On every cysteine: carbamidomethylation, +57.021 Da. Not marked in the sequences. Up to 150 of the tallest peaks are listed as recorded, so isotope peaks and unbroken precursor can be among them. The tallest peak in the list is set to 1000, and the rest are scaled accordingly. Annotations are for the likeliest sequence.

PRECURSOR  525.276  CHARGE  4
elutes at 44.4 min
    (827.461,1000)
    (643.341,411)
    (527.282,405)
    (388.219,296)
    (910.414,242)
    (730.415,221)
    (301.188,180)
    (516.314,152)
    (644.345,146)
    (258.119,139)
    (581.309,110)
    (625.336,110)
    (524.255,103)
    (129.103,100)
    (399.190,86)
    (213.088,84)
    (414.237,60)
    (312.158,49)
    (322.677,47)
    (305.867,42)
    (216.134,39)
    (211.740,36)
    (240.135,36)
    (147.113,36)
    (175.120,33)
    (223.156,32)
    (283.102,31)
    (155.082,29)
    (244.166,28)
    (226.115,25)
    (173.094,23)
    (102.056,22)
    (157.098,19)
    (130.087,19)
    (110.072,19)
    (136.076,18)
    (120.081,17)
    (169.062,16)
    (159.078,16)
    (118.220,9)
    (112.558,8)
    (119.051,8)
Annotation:
mz,ion
147.113,y1
301.188,y3
516.314,y5
730.415,y7
827.461,y8
414.237,y8²⁺
129.103,b2²⁺
130.087,y1-NH3
527.282,b5-NH3
155.082,int(PG)
157.098,int(GV)
213.088,int(PD)
216.134,int(SK)
312.158,int(PDV)
399.190,int(PDVS)
102.056,immonium E
Best hit: KKTEGNQAEGVEPDVSKPGK
Probability correct: 0.90
PTMs: none | Chemical formula: C88H148N26O33 | Calculated mass: 2097.0702 Da | Bond coverage: 6 of 19 | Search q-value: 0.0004 | Taxon: Toxoplasma gondii | Residues the ladder does not order: T3-E12, D14-V15, S16-K17, P18-G19

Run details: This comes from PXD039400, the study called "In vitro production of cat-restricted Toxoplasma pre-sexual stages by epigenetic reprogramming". Species listed for the study: Homo sapiens and Toxoplasma gondii RH. Experimental condition: strain: RH AP2XII-1 mAID / AP2XI-2 mAID; material: infected human foreskin fibroblast cells; genotype: AP2XII-1 and AP2XI-2 conditional double knockdown (auxin-inducible degron); treatment: indole-3-acetic acid (AP2 depletion); time: 48 h; medium: DMEM with 10% fetal bovine serum. Protein digestion was performed with trypsin. Instrument = Q Exactive HF.